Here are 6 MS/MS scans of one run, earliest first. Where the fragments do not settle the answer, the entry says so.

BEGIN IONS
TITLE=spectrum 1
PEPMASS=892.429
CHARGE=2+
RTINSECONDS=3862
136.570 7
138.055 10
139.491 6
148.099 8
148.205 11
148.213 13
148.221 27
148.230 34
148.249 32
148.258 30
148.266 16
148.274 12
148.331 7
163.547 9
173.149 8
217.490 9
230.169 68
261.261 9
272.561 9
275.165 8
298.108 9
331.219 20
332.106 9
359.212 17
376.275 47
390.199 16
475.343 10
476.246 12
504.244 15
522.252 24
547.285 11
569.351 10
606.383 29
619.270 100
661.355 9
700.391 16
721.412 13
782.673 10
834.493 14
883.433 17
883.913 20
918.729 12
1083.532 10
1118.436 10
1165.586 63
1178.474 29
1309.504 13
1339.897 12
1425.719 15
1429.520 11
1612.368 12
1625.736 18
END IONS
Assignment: [TMT6plex]-C[Carbamidomethyl]NN[Deamidated]GNC[Carbamidomethyl]IDMVK[TMT6plex]
ID confidence: confident
Share of listed intensity explained: 46%
Annotated peaks: 230.169 tag ion; 376.275 y1; 390.199 b1; 475.343 y2; 476.246 a2; 504.244 b2; 606.383 y3; 619.270 b3; 721.412 y4; 834.493 y5; 883.913 precursor-17^2+; 1165.586 y8; 1178.474 b8; 1309.504 b9

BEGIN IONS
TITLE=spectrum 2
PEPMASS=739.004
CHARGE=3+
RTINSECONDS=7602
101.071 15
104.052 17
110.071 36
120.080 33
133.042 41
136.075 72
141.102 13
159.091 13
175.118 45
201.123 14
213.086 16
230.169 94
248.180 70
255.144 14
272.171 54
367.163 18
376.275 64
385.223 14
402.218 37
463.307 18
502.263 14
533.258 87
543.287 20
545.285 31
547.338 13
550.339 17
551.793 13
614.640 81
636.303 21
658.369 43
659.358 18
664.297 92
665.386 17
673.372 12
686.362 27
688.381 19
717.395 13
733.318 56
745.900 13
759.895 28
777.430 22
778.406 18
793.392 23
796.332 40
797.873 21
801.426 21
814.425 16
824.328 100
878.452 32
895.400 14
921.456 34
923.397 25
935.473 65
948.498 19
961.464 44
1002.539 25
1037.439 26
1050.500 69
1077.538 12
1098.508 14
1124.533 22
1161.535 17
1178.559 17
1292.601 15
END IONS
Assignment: [TMT6plex]-GDMMC[Carbamidomethyl]VNQN[Deamidated]GGYLC[Carbamidomethyl]IPR
ID confidence: confident
Share of listed intensity explained: 53%
Annotated peaks: 101.071 immonium Q; 104.052 immonium M; 133.042 immonium C(cam); 136.075 immonium Y; 175.118 y1; 230.169 tag ion; 255.144 y2-17; 272.171 y2; 402.218 b2; 533.258 b3; 545.285 y4; 636.303 a4; 658.369 y5; 664.297 b4; 796.332 a5; 824.328 b5; 878.452 y7; 895.400 a6; 923.397 b6; 935.473 y8; 1037.439 b7; 1050.500 y9; 1161.535 y10-17; 1178.559 y10; 1292.601 y11

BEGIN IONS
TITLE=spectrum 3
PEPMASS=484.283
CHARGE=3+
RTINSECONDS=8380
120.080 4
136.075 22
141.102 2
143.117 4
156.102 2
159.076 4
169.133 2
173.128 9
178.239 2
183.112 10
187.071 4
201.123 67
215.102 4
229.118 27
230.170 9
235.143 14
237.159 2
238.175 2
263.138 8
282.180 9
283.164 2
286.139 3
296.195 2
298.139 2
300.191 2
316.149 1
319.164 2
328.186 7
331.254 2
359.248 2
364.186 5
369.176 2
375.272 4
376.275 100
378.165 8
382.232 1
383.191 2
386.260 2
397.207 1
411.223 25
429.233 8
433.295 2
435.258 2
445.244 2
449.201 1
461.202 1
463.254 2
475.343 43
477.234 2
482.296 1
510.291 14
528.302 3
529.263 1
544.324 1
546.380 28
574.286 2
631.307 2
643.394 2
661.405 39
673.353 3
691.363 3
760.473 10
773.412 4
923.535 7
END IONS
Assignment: DLVTVYVDAVK[TMT6plex]
ID confidence: confident
Share of listed intensity explained: 84%
Annotated peaks: 136.075 immonium Y; 159.076 DA-28 internal; 187.071 DA internal; 201.123 a2; 215.102 VD internal; 229.118 b2; 230.170 tag ion; 235.143 VY-28 internal; 238.175 y2^2+; 263.138 VY internal; 286.139 VDA internal; 300.191 a3; 328.186 b3; 359.248 y1-17; 364.186 TVY internal; 376.275 y1; 378.165 YVD internal; 411.223 b4-18; 429.233 b4; 449.201 YVDA internal; 463.254 VTVY internal; 475.343 y2; 477.234 VYVD internal; 510.291 b5-18; 528.302 b5; 546.380 y3; 643.394 y4-18; 661.405 y4; 673.353 b6-18; 691.363 b6; 760.473 y5; 923.535 y6

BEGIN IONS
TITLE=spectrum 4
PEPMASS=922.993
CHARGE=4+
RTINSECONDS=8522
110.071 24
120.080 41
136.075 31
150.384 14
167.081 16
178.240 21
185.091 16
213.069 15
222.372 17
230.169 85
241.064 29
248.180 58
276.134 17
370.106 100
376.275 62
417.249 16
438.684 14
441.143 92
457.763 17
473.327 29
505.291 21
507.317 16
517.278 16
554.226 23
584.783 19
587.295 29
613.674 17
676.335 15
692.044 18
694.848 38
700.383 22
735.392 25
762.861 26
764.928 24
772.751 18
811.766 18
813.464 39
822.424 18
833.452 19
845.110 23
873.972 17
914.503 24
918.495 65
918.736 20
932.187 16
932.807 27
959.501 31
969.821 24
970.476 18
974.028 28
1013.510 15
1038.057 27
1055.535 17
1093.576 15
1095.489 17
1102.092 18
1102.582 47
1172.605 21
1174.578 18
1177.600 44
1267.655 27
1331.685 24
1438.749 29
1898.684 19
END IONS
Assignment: [TMT6plex]-ENNIITLETDIEQ[Deamidated]SLK[TMT6plex]PEEERDQEK[TMT6plex]
ID confidence: unlikely
Not ruled out: [TMT6plex]-ENNIITLETDIEQSLK[TMT6plex]PEEERDQEK[TMT6plex] isolated at M+1, unlikely; [TMT6plex]-ENNIITLETDIEQSLK[TMT6plex]PEEERDQ[Deamidated]EK[TMT6plex], unlikely
Annotated peaks, taking the likeliest candidate: 230.169 tag ion; 376.275 y1; 517.278 y6^2+; 587.295 b3; 694.848 y9^2+; 700.383 b4; 735.392 y14^3+; 813.464 b5; 845.110 y17^3+; 914.503 b6; 918.495 precursor-18^4+; 918.736 precursor-17^4+; 959.501 y20^3+; 1038.057 y13^2+; 1093.576 y14-18^2+; 1102.582 y14^2+; 1331.685 y18^2+; 1438.749 y20^2+

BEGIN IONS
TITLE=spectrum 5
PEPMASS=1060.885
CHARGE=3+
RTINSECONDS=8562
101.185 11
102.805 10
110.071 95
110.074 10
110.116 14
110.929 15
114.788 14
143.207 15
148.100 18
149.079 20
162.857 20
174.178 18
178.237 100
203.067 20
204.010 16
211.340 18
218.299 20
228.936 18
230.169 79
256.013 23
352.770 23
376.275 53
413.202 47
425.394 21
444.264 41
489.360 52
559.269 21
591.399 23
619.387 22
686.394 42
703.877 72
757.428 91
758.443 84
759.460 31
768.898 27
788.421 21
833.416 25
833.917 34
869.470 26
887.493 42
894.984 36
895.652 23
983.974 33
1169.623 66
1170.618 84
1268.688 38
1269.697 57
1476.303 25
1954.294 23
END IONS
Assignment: [TMT6plex]-VDLEAPSLDVHMESPDINVEGPDIK[TMT6plex] isolated at M+3
ID confidence: probable
Share of listed intensity explained: 50%
Annotated peaks: 110.071 immonium H; 230.169 tag ion; 376.275 y1; 413.202 PSLD internal; 444.264 b2; 489.360 y2; 686.394 b4; 757.428 b5; 768.898 b12^2+; 833.416 b13^2+; 833.917 b13^2+ isotope; 887.493 y6; 1169.623 b9; 1170.618 b9 isotope; 1268.688 b10; 1269.697 b10 isotope

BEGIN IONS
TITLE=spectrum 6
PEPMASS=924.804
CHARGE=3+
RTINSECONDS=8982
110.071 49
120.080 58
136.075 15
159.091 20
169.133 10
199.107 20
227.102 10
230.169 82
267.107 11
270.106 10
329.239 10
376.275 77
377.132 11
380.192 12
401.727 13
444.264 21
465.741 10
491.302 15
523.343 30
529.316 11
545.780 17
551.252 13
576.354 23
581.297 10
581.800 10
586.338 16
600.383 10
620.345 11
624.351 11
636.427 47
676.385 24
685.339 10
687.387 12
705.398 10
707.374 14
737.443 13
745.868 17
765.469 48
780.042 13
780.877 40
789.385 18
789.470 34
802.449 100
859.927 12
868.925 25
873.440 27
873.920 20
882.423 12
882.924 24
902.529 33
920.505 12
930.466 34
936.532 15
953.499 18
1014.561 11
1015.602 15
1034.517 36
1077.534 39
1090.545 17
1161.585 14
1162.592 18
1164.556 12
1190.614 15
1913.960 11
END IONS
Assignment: [TMT6plex]-VDLNSN[Deamidated]GFIC[Carbamidomethyl]DYELHELFK[TMT6plex]
ID confidence: probable
Not ruled out: [TMT6plex]-VDLN[Deamidated]SNGFIC[Carbamidomethyl]DYELHELFK[TMT6plex], unlikely
The site of the modification is ambiguous.
Share of listed intensity explained: 43%
Annotated peaks, taking the likeliest candidate: 110.071 immonium H; 120.080 immonium F; 136.075 immonium Y; 230.169 tag ion; 329.239 b1; 376.275 y1; 380.192 ELH internal; 444.264 b2; 523.343 y2; 636.427 y3; 765.469 y4; 873.440 b6; 902.529 y5; 930.466 b7; 1015.602 y6; 1077.534 b8; 1190.614 b9

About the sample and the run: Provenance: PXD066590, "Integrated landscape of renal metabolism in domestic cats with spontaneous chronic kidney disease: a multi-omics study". The analysed material came from Felis catus. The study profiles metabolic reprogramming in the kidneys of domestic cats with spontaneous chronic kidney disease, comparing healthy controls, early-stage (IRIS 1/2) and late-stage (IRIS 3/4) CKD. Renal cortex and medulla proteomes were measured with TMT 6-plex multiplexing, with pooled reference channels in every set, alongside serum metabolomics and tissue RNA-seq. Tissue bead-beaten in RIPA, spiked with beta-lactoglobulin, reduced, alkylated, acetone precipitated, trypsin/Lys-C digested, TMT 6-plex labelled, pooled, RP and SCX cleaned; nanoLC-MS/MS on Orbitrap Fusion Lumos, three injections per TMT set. Sample conditions: material: kidney cortex. Enzyme used for proteolysis: trypsin. Mass spectrometer: Orbitrap Fusion Lumos.